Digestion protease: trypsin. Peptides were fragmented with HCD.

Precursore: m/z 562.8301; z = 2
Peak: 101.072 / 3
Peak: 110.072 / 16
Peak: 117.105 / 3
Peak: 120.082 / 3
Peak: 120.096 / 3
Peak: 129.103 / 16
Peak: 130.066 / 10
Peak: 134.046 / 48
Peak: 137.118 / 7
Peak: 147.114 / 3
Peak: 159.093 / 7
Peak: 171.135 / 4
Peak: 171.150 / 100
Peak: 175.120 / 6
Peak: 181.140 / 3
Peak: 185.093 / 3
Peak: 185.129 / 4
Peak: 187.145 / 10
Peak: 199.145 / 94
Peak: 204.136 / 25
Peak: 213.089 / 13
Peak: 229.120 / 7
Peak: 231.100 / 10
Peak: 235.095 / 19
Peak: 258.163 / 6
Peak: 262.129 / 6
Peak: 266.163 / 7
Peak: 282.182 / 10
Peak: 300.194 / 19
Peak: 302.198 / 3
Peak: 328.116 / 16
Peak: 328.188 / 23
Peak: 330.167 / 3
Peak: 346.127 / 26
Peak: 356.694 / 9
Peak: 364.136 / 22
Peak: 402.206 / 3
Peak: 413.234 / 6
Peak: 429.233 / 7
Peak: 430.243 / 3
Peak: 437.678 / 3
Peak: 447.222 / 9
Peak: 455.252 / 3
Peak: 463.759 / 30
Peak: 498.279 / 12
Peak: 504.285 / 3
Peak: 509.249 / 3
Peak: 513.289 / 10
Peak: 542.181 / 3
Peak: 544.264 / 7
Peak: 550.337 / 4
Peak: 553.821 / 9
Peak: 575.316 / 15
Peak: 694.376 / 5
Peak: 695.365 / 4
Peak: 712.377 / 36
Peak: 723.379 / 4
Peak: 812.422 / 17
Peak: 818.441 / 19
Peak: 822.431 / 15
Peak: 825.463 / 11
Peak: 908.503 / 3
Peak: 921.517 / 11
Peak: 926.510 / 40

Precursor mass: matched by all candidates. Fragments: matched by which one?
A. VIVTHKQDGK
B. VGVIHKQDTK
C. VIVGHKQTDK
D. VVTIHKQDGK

D, namely VVTIHKQDGK. b and y ion matches: 9 for A, 2 for B, 2 for C and 15 for D.

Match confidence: very high, 99%
Explained peaks: y1 at 147.114; y2 at 204.136; y4 at 447.222; y5 at 575.316; y6 at 712.377; y6++ at 356.694; y7 at 825.463; y7++ at 413.234; y8 at 926.510; y8++ at 463.759; y9++ at 513.289; b2 at 199.145; b3 at 300.194; b5 at 550.337; b8 at 921.517; y1-H2O at 129.103; y8-H2O at 908.503; y9-H2O++ at 504.285; b3-H2O at 282.182; a2 at 171.150; precursor-H2O++ at 553.821; int(HK) at 266.163; int(HKQD) at 509.249; imm Q at 101.072; imm H at 110.072